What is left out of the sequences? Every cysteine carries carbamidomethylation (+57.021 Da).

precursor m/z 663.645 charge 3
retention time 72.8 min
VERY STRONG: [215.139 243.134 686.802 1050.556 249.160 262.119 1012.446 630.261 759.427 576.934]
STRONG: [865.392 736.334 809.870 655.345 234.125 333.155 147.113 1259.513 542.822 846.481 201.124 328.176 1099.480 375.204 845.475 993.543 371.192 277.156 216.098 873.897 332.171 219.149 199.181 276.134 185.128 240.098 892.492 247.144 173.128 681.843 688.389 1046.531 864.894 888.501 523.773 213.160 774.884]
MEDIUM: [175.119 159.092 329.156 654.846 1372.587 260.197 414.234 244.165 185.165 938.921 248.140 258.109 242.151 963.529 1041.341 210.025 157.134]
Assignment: IEQFVICSPHDNESWK
Confidence: 0.99
Modifications: only the fixed ones
Share of listed intensity explained: 40%
Backbone bonds with an ion: 8 of 15
Organism: Pristionchus pacificus
Order not shown by the fragments: I1-E2, P9-W15
Fragment ions:
m/z 215.139: a2+
m/z 243.134: b2+
m/z 686.802: y11++
m/z 1012.446: y8+
m/z 630.261: y10++
m/z 865.392: y14-NH3++
m/z 736.334: y12++
m/z 809.870: y13++
m/z 147.113: y1+
m/z 1259.513: y10+
m/z 1099.480: y9+
m/z 375.204: internal QFV
m/z 371.192: b3+
m/z 873.897: y14++
m/z 864.894: y14-H2O++
m/z 159.092: immonium W
m/z 1372.587: y11+

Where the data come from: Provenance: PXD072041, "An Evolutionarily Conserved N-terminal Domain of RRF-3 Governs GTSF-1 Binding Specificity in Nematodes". Species in the dataset: Caenorhabditis briggsae and Pristionchus pacificus. Recorded for this sample: material: whole animals (gravid adults); genotype: wild type; treatment: IgG control (rabbit IgG); time: adult; extract: immunoprecipitation. Enzyme used for proteolysis: trypsin. Fragmentation by HCD; spectra measured on Q Exactive Plus.